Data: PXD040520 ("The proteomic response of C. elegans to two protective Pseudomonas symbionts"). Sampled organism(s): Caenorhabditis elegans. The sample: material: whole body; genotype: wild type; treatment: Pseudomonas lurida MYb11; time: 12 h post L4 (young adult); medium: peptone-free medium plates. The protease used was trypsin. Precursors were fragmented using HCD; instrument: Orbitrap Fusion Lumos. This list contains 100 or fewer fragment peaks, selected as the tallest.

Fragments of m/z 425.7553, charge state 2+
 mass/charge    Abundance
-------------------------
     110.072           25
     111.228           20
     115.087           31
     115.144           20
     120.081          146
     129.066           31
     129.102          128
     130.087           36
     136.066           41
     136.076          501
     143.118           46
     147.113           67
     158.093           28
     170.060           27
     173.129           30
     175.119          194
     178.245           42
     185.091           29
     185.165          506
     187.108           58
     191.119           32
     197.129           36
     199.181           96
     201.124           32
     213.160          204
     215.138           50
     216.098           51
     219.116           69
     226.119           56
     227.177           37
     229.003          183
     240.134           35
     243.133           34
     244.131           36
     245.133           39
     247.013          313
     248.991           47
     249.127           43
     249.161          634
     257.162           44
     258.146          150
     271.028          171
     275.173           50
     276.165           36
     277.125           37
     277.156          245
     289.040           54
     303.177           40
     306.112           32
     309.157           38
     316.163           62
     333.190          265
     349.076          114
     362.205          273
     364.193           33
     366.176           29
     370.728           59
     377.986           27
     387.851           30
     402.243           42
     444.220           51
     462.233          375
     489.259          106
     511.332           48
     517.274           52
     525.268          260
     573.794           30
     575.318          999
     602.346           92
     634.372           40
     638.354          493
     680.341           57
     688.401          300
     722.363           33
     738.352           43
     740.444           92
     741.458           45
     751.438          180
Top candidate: VLLYSQK
Assignment confidence: almost certain
Next best: nothing close
Mods: none; Calculated monoisotopic mass: 849.4960 Da; Precursor error: +0.1 ppm; Bonds covered: 6 of 6; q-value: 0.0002; Organism: Caenorhabditis elegans; Residues whose order the peaks leave open: none
Fragment ions: 129.102 = y1-H2O, 130.087 = y1-NH3, 136.076 = immonium Y, 147.113 = y1, 185.165 = a2, 213.160 = b2, 257.162 = y2-H2O, 258.146 = y2-NH3, 275.173 = y2, 362.205 = y3, 525.268 = y4, 638.354 = y5, 751.438 = y6
Likely also present: YLIEGTR, charge 2, m/z 426.23; its peaks: 175.119 = y1, 276.165 = y2, 277.156 = b2, 333.190 = y3, 462.233 = y4, 575.318 = y5, 688.401 = y6